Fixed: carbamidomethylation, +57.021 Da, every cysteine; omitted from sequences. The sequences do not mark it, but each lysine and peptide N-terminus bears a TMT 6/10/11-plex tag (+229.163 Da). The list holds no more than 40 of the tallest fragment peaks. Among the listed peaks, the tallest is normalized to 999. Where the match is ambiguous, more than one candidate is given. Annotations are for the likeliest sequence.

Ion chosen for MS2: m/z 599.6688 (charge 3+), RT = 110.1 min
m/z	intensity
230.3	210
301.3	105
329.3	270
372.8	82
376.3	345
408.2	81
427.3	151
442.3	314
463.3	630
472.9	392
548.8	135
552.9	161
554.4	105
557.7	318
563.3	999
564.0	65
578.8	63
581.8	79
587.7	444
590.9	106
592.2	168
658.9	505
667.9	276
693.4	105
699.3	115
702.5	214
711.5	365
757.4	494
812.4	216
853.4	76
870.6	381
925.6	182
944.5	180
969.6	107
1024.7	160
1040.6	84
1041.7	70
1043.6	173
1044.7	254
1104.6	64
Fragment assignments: 376.3 -> y1, 463.3 -> y2, 592.2 -> y3, 693.4 -> y4, 853.4 -> y5, 427.3 -> y5^2, 548.8 -> y7^2, 442.3 -> b2, 408.2 -> b5^2, 944.5 -> b6, 472.9 -> b6^2, 1104.6 -> b7, 552.9 -> b7^2, 667.9 -> b9^2, 711.5 -> b10^2, 658.9 -> b9-18^2, 702.5 -> b4 or b10-18^2
Candidate: IVLM(+15.99)LECTESK
Probability correct: 0.99
Competing matches: -
Mods: oxidation on M4 | Chemical formula: C72[13C]8H139N15[15N]2O24S2 | Calculated monoisotopic mass: 1795.9829 Da | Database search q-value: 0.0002 | Protein match: Ribosomal protein L36A (PAPYR_417, A0ABQ8UYG6) | Organism: Paratrimastix pyriformis | Observed mass: 1795.985 Da

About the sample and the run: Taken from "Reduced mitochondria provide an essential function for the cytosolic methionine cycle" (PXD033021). Source organism: Paratrimastix pyriformis. Protease used: trypsin. Which instrument and fragmentation? Orbitrap Fusion and CID. Fragment masses are of low resolution, good to about 0.5 m/z.